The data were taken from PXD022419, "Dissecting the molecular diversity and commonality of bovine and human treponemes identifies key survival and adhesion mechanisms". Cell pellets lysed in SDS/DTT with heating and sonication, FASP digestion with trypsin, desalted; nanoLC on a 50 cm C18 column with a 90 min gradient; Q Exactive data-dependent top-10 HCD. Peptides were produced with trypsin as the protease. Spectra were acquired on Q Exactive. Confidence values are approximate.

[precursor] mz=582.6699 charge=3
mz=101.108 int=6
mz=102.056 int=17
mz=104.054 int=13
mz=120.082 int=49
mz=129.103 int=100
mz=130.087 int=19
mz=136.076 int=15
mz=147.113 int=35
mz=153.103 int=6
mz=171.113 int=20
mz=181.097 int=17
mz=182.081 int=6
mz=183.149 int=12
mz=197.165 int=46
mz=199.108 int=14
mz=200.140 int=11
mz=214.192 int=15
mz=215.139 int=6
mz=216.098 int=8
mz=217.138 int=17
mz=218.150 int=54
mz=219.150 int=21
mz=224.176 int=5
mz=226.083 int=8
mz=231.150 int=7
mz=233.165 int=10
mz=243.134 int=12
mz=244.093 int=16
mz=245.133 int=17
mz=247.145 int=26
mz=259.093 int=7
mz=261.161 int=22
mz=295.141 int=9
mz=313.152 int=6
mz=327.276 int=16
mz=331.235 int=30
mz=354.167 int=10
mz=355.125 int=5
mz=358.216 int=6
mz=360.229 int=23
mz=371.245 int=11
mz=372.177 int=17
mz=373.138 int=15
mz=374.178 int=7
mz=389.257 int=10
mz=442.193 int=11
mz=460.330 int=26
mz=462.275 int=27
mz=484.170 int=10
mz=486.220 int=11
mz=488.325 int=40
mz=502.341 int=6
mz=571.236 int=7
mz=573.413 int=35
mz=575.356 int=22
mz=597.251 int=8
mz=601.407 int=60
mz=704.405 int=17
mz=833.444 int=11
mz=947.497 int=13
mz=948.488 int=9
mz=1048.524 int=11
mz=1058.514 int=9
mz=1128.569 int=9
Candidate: KIFVIPTNEELMIAK [firm]
PTMs: none
Matched intensity: 68%
Bond coverage: 12 of 14
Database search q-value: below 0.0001
Source protein: Acetate kinase (ackA, A0A0B7H073)
Location: 375-389
Order not fixed by the main ion series: K1-F3
Peak identities:
mz=101.108 int=6 a1+
mz=102.056 int=17 Imm-E
mz=104.054 int=13 Imm-M
mz=120.082 int=49 Imm-F
mz=129.103 int=100 y1-H2O+
mz=130.087 int=19 y1-NH3+
mz=136.076 int=15 unassigned
mz=147.113 int=35 y1+
mz=153.103 int=6 unassigned
mz=171.113 int=20 unassigned
mz=181.097 int=17 unassigned
mz=182.081 int=6 unassigned
mz=183.149 int=12 unassigned
mz=197.165 int=46 unassigned
mz=199.108 int=14 unassigned
mz=200.140 int=11 y2-H2O+
mz=214.192 int=15 a2+
mz=215.139 int=6 unassigned
mz=216.098 int=8 unassigned
mz=217.138 int=17 unassigned
mz=218.150 int=54 y2+
mz=219.150 int=21 unassigned
mz=224.176 int=5 b2-H2O+
mz=226.083 int=8 unassigned
mz=231.150 int=7 unassigned
mz=233.165 int=10 unassigned
mz=243.134 int=12 unassigned
mz=244.093 int=16 unassigned
mz=245.133 int=17 unassigned
mz=247.145 int=26 unassigned
mz=259.093 int=7 unassigned
mz=261.161 int=22 unassigned
mz=295.141 int=9 internal PTN-H2O
mz=313.152 int=6 internal PTN
mz=327.276 int=16 unassigned
mz=331.235 int=30 y3+
mz=354.167 int=10 internal EEL-H2O
mz=355.125 int=5 internal NEE-H2O
mz=358.216 int=6 internal LMI
mz=360.229 int=23 internal IFV
mz=371.245 int=11 b3-H2O+
mz=372.177 int=17 internal EEL
mz=373.138 int=15 internal NEE
mz=374.178 int=7 internal ELM
mz=389.257 int=10 b3+
mz=442.193 int=11 internal PTNE
mz=460.330 int=26 a4+
mz=462.275 int=27 y4+
mz=484.170 int=10 unassigned
mz=486.220 int=11 internal NEEL
mz=488.325 int=40 b4+
mz=502.341 int=6 unassigned
mz=571.236 int=7 internal PTNEE
mz=573.413 int=35 a5+
mz=575.356 int=22 y5+
mz=597.251 int=8 unassigned
mz=601.407 int=60 b5+
mz=704.405 int=17 y6+
mz=833.444 int=11 y7+
mz=947.497 int=13 y8+
mz=948.488 int=9 unassigned
mz=1048.524 int=11 y9+
mz=1058.514 int=9 unassigned
mz=1128.569 int=9 y10-NH3+